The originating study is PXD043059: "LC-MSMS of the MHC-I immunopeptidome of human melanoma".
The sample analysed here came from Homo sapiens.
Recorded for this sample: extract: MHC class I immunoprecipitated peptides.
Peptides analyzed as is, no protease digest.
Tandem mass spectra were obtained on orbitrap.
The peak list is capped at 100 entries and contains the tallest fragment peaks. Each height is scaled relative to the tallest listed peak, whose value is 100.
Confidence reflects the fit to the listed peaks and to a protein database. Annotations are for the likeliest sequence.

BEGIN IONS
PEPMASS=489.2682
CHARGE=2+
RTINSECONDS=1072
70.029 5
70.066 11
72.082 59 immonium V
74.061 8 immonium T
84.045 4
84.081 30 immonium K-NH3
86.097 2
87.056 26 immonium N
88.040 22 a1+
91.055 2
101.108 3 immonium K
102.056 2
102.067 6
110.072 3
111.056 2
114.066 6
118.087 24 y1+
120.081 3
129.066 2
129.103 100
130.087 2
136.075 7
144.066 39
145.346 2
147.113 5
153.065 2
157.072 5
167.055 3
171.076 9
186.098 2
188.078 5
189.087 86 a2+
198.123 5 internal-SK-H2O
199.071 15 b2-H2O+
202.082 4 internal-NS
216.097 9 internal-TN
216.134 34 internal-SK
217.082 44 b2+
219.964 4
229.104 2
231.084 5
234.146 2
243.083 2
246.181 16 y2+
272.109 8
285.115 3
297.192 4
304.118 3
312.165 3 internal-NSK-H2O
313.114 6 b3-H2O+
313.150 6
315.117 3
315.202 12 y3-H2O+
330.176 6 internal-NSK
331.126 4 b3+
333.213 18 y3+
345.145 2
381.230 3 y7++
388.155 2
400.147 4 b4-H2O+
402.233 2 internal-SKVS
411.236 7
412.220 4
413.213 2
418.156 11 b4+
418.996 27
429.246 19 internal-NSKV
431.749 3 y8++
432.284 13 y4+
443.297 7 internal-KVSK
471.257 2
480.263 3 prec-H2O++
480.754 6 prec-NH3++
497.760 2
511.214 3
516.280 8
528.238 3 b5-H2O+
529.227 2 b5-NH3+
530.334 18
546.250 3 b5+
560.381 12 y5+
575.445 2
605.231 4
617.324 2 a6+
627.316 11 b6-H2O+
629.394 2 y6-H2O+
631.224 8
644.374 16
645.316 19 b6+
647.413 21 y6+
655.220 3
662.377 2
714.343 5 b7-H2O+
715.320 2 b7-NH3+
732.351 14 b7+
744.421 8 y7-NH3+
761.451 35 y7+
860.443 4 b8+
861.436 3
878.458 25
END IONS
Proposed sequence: DTNSKVSKV
Posterior probability: 99%
Formula: C40H72N12O16; Bonds covered: 8 of 8; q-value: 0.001; From protein: Remodeling and spacing factor 1 (RSF1, Q96T23); Observed mass: 976.522 Da